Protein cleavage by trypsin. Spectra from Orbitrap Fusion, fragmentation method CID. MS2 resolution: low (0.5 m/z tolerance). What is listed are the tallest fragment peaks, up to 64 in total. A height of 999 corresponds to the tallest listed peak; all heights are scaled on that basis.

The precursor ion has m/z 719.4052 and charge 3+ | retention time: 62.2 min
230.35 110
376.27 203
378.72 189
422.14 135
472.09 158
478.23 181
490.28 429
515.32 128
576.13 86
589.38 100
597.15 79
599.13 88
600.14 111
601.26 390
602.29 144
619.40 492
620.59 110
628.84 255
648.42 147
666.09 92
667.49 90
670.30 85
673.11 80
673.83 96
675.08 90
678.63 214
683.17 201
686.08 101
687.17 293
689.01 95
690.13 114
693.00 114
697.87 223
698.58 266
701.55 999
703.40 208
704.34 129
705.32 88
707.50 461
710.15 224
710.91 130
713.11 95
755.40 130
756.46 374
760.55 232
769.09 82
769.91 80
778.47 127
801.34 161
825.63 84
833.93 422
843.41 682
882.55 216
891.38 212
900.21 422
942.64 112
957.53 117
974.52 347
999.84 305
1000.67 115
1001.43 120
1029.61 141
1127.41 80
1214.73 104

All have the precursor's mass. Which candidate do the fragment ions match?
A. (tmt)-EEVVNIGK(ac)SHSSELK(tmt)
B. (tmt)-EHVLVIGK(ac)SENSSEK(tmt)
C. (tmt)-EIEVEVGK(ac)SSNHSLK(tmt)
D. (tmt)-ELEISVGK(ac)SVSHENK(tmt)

Answer: D

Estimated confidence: 0.99
Identified fragments: 376.27 y1+; 378.72 y4++; 490.28 y2+; 515.32 y7++; 600.14 y14+++ or y8++; 601.26 b3+; 619.40 y3+; 620.59 y3+ isotope; 628.84 y9++; 648.42 b10-H2O++; 678.63 y10++; 756.46 y4+; 760.55 b12-H2O++; 778.47 y12++; 801.34 b5+; 833.93 b13++; 843.41 y5+; 957.53 b7+; 1029.61 y7+; 1214.73 b9+